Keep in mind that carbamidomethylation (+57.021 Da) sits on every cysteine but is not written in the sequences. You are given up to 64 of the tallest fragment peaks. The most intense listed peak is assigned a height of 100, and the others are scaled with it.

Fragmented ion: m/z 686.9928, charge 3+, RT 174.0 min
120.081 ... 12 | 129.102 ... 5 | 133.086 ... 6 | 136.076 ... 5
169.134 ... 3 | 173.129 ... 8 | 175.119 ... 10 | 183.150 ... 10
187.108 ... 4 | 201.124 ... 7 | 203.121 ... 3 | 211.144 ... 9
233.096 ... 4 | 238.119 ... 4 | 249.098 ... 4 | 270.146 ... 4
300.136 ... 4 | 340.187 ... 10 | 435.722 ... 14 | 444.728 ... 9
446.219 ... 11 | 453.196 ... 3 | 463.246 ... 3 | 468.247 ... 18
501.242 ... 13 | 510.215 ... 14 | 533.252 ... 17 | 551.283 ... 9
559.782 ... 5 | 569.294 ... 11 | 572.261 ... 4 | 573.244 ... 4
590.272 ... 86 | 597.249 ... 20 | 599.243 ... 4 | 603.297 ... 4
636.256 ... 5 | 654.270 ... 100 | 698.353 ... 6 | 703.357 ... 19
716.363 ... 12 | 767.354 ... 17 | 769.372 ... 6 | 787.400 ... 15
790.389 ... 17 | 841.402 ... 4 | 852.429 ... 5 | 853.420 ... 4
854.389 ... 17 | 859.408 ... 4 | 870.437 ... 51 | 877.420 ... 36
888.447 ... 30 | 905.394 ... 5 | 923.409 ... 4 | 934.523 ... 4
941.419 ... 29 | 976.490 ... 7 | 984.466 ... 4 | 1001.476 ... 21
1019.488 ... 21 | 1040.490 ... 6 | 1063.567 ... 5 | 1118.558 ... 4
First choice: PLEQTFATMVSSLGSGMM[Oxidation]R (0.55); alternatively PLEQTFATMVSSLGSGM[Oxidation]MR (0.45)
From protein: Phosphatidylinositol-3-phosphatase SAC1 (SACM1L, Q9NTJ5); Protein's organism: Homo sapiens
Fragment matches (first sequence): 120.081 is immonium F; 173.129 is int. SL-CO; 175.119 is y1; 183.150 is a2; 187.108 is int. VS; 201.124 is int. SL; 211.144 is b2; 233.096 is int. TM; 340.187 is b3; 446.219 is y4-CH4SO; 453.196 is y3; 468.247 is b4; 510.215 is y4; 533.252 is y5-CH4SO; 551.283 is b5-H2O; 569.294 is b5; 590.272 is y6-CH4SO; 597.249 is y5; 636.256 is y6-H2O; 654.270 is y6; 698.353 is b6-H2O; 703.357 is y7-CH4SO; 716.363 is b6; 767.354 is y7; 787.400 is b7; 790.389 is y8-CH4SO; 854.389 is y8; 870.437 is b8-H2O; 877.420 is y9-CH4SO; 888.447 is b8; 923.409 is y9-H2O; 941.419 is y9; 976.490 is y10-CH4SO; 1001.476 is b9-H2O; 1019.488 is b9; 1040.490 is y10; 1118.558 is b10

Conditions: Species: Homo sapiens. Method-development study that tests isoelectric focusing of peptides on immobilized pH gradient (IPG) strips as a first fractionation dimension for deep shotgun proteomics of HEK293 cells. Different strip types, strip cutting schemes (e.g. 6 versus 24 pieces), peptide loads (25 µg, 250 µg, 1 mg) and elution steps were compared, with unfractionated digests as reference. Experimental condition: run type: fraction series; strain: HEK293; material: cells; dose: 250 µg peptide; fraction: 05. Proteolysis was carried out with trypsin. Fragmentation = HCD.